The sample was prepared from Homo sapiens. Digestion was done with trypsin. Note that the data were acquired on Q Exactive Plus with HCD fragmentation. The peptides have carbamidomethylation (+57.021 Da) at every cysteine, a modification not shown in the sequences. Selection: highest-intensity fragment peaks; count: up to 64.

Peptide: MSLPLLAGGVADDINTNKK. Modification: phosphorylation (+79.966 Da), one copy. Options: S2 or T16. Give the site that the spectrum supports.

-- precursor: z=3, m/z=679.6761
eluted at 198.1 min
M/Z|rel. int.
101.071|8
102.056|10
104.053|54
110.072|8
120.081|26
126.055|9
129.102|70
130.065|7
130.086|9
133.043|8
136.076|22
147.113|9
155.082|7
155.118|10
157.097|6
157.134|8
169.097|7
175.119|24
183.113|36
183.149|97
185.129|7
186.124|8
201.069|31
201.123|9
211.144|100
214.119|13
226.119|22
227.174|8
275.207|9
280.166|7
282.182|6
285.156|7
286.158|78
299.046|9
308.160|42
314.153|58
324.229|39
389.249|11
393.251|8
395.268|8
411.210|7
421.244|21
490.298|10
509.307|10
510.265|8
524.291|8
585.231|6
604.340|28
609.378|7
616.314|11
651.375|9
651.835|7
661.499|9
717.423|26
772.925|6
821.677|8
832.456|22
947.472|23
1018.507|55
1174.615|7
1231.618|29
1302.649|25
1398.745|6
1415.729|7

The ion evidence from y_5+ at 604.340, y_9+ at 1018.507 and y_12+ at 1231.618 matches a modified S2 and not a modification on T16. The site is S2: MS[+79.9663]LPLLAGGVADDINTNKK.

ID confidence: 0.99
Fragment ions: 104.05 M immonium; 129.10 y_1-H2O+; 130.09 y_1-NH3+; 147.11 y_1+; 201.07 b_2-H3PO4+; 214.12 int. GGV; 275.21 y_2+; 285.16 int. AGGV; 299.05 b_2+; 314.15 b_3-H3PO4+; 324.23 int. LPL; 389.25 y_3+; 411.21 b_4-H3PO4+; 490.30 y_4+; 509.31 int. PLLAGG; 524.29 b_5-H3PO4+; 604.34 y_5+; 616.31 y_12++; 651.84 y_13++; 717.42 y_6+; 832.46 y_7+; 947.47 y_8+; 1018.51 y_9+; 1174.62 y_11+; 1231.62 y_12+; 1302.65 y_13+; 1415.73 y_14+